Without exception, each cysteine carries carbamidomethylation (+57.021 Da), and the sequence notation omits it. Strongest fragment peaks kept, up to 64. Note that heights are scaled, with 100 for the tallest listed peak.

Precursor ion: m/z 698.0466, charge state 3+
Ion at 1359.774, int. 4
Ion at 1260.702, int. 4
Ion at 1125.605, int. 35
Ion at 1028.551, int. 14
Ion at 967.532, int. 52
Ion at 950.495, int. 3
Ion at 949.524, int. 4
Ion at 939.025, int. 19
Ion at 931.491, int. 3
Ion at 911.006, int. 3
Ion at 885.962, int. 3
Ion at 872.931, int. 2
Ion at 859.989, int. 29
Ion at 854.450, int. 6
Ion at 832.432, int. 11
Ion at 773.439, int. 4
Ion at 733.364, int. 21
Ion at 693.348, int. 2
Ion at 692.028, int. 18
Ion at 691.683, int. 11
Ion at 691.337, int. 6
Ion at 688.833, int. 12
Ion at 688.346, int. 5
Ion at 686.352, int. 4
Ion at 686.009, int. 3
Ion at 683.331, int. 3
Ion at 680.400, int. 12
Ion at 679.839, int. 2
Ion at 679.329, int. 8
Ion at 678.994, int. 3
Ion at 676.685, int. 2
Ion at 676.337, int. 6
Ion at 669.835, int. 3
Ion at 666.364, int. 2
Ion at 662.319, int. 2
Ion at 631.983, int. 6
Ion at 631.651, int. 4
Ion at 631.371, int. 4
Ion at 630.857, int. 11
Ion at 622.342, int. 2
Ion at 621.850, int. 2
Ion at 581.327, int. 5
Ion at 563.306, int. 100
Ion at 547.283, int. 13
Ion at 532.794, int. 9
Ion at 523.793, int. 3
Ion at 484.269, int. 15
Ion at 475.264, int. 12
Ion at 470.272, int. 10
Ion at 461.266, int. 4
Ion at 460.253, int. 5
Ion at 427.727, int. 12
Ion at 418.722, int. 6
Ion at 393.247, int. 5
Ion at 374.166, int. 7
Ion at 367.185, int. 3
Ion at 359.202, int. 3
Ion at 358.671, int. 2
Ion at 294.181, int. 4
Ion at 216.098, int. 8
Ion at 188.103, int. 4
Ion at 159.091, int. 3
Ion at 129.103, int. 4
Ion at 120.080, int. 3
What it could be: {"NTGTPQRVLPPVVWSTPSR": 0.99}
Chemical formula: C93H150N28O27 | Calculated mass: 2091.1225 Da | Explained intensity: 75% | Bond coverage: 11 of 18
Annotation:
imm. W	159.091
a2	188.103
b2	216.098
int. PPV	294.181
y6-NH3++	358.671
y3	359.202
y6++	367.185
b4	374.166
int. PPVV	393.247
b8-H2O++	418.722
b8++	427.727
y4	460.253
b9-H2O++	475.264
b9++	484.269
b10-H2O++	523.793
b10++	532.794
y5	547.283
y10++	563.306
b11++	581.327
b12-H2O++	621.850
b12-NH3++	622.342
b12++	630.857
int. PPVVWS	666.364
y6	733.364
y7	832.432
b8	854.450
y15++	859.989
y8	931.491
y17++	939.025
b9-H2O	949.524
b9-NH3	950.495
b9	967.532
y9	1028.551
y10	1125.605
b12	1260.702
b13	1359.774

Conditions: Conditions of this sample: run type: standard. Fragmented by HCD. The sample consists of synthetic peptides.